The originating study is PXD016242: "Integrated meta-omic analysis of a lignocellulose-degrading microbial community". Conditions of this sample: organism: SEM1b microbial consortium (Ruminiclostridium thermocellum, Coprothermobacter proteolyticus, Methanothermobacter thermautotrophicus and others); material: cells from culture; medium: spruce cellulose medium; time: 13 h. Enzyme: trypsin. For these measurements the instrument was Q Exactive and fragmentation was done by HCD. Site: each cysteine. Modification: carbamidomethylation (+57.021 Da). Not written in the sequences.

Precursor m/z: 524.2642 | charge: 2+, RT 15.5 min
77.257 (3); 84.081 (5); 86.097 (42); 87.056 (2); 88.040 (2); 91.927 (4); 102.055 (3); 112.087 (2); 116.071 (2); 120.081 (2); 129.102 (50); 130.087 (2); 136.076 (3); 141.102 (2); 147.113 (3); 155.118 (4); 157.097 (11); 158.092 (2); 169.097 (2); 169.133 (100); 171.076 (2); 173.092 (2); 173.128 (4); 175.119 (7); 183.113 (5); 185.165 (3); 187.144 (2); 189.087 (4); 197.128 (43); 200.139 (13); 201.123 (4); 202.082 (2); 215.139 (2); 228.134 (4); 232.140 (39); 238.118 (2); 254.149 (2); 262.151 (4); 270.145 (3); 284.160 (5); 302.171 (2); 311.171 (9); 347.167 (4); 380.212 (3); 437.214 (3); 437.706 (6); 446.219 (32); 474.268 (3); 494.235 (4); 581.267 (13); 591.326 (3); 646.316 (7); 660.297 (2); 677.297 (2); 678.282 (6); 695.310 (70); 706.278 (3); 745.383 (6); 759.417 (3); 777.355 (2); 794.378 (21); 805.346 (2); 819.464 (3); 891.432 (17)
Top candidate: GVPVNSFDGR (secure)
Mods: none
Elemental formula: C45H70N14O15
Calculated monoisotopic mass: 1046.5145 Da
Matched intensity: 73%
Cleavages seen: 8 of 9
Source protein: Large ribosomal subunit protein uL5 (rplE, A3DJI4)
Protein positions: 118-127
Residues whose order the peaks leave open: G1-V2
Ion assignments: N immonium at 87.06; D immonium at 88.04; R-NH3 immonium at 112.09; F immonium at 120.08; a2+ at 129.10; b2+ at 157.10; y1-NH3+ at 158.09; internal VP-CO at 169.13; y1+ at 175.12; internal VP at 197.13; internal NS at 202.08; y2+ at 232.14; b3+ at 254.15; internal PVN at 311.17; y3+ at 347.17; y8-H2O++ at 437.21; y8-NH3++ at 437.71; y8++ at 446.22; y4+ at 494.24; y5+ at 581.27; internal PVNSFD at 660.30; y6-H2O+ at 677.30; y6-NH3+ at 678.28; y6+ at 695.31; y7-NH3+ at 777.36; y7+ at 794.38; y8+ at 891.43